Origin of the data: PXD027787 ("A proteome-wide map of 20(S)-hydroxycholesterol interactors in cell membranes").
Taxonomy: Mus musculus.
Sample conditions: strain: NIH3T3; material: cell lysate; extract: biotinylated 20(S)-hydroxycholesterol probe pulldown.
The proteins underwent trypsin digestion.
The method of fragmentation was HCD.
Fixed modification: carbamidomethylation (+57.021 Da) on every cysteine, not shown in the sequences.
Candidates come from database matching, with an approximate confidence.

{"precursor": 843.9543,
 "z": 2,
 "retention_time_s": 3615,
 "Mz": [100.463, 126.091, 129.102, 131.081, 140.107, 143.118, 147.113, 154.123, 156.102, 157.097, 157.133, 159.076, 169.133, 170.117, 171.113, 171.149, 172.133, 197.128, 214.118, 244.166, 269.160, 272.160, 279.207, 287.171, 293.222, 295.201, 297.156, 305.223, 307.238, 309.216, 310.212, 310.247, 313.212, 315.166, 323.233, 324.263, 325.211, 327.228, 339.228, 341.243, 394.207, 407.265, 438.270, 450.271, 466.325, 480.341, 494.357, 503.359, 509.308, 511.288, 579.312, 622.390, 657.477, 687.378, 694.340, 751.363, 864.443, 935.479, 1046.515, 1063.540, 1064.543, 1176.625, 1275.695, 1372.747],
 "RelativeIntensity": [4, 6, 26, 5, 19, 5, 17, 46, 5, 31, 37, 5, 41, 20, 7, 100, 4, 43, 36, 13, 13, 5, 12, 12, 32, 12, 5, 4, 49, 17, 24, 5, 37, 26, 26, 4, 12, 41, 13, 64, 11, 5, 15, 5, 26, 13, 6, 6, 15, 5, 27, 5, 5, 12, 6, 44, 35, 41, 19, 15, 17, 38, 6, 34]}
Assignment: [+43.0058]-LGTPVLQALGDGDFIK
Confidence: very likely
Molecular formula: C76H123N19O24 | Precursor mass error: -2.8 ppm | Backbone bonds with an ion: 13 of 15 | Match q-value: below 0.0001 | Source protein: Phosphoenolpyruvate carboxykinase [GTP], mitochondrial (Pck2, Q8BH04) | Protein's organism: Mus musculus | Precursor neutral mass: 1685.894 Da
Peak labels: {"129.102": "a1", "147.113": "y1", "157.097": "b1", "214.118": "b2", "287.171": "a3", "297.156": "b3-18", "310.212": "PVL internal", "315.166": "b3", "394.207": "b4-18", "407.265": "y3", "438.270": "PVLQ internal", "509.308": "PVLQA internal", "511.288": "b5", "579.312": "y5", "622.390": "PVLQAL internal", "694.340": "y6", "751.363": "y7", "864.443": "y8", "935.479": "y9", "1046.515": "y10-17", "1063.540": "y10", "1064.543": "y10+i", "1176.625": "y11", "1275.695": "y12", "1372.747": "y13"}